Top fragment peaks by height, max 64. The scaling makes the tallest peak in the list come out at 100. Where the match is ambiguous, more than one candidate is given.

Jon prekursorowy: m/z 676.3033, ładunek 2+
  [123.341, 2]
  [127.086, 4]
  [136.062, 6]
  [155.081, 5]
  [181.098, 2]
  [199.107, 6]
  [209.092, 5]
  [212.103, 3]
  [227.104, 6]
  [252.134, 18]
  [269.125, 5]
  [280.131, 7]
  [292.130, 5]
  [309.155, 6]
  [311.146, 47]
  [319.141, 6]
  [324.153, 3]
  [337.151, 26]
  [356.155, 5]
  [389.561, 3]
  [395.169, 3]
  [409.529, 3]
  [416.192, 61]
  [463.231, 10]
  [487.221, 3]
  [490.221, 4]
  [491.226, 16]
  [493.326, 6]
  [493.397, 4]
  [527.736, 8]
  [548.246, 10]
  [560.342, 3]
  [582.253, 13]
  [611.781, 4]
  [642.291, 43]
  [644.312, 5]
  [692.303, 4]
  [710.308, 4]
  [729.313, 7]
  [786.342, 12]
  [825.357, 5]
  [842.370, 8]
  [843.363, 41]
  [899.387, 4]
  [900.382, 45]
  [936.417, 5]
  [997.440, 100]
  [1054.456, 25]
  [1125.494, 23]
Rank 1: EPAGPGGGSPEPYH
Estimated probability: 99%
Modified residues: none
Molecular formula: C59H82N16O21
Mass error: +5.9 ppm
Bonds covered: 11 of 13
Measured neutral mass: 1350.592 Da
Residues whose order the peaks leave open: P10-E11, Y13-H14
Peak assignments: {"int. GP-CO": 127.09, "int. GP": 155.08, "a2": 199.11, "b2-H2O": 209.09, "int. GPG": 212.10, "b2": 227.10, "int. GPGG": 269.13, "b3-H2O": 280.13, "y2": 319.14, "int. PEP": 324.15, "b4-H2O": 337.15, "int. PGGGS": 356.16, "y3": 416.19, "int. PEPY": 487.22, "y10-H2O++": 490.22, "b6-H2O": 491.23, "y11++": 527.74, "b7-H2O": 548.25, "y13++": 611.78, "y5": 642.29, "b9-H2O": 692.30, "b9": 710.31, "y6": 729.31, "y7": 786.34, "y8-H2O": 825.36, "y8": 843.36, "y9": 900.38, "b11": 936.42, "y10": 997.44, "y11": 1054.46, "y12": 1125.49}

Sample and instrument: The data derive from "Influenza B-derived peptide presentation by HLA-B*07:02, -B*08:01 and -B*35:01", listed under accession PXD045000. This sample is of Homo sapiens origin. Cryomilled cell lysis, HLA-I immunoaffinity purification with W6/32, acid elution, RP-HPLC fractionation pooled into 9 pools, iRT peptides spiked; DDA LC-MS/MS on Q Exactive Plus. Sample details: strain: C1R.B*35:01; material: B-lymphoblastoid cells; genotype: transfected with HLA-B*35:01; treatment: uninfected; extract: HLA class I peptides immunopurified with W6/32 antibody; fraction: pool 6. Which protease was used? None; the peptides were measured undigested.